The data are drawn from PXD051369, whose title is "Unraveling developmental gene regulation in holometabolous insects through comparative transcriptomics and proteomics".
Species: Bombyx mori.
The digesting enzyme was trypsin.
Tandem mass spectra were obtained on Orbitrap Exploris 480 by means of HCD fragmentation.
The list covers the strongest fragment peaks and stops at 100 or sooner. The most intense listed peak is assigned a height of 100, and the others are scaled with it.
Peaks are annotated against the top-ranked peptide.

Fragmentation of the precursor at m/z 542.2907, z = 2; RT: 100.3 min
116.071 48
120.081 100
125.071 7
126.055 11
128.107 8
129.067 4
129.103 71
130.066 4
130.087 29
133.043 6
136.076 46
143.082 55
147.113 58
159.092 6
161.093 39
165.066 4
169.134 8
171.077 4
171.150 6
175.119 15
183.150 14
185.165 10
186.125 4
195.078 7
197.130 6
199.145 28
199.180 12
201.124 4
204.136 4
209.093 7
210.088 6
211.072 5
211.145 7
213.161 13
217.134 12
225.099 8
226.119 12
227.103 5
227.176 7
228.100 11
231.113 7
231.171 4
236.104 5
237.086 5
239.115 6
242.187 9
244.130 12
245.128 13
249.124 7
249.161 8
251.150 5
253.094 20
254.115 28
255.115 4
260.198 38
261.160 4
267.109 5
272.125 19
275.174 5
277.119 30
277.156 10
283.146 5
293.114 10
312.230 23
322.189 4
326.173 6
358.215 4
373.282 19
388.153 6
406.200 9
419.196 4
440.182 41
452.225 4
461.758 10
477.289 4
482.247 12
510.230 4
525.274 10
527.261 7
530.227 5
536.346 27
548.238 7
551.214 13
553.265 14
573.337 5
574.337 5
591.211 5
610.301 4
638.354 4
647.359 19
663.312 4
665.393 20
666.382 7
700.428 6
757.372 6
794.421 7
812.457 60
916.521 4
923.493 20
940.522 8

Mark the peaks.
116.07: a(1)
120.08: imm(F)
129.10: y(1)-H2O
130.09: y(1)-NH3
136.08: imm(Y)
147.11: y(1)
199.18: int(LL-CO)
227.18: int(LL)
242.19: y(2)-H2O
244.13: a(2)
249.12: int(FE-CO)
249.16: int(YL-CO)
254.12: b(2)-H2O
260.20: y(2)
272.13: b(2)
277.12: int(FE)
277.16: int(YL)
293.11: int(EY)
373.28: y(3)
406.20: int(EYL)
419.20: b(3)
440.18: int(FEY)
461.76: y(7)-H2O^2
530.23: b(4)-H2O
536.35: y(4)
548.24: b(4)
553.27: int(FEYL)
665.39: y(5)
812.46: y(6)
923.49: y(7)-NH3
940.52: y(7)

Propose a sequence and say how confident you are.
1) [Acetyl]-TQFEYLLK (prob. 90%)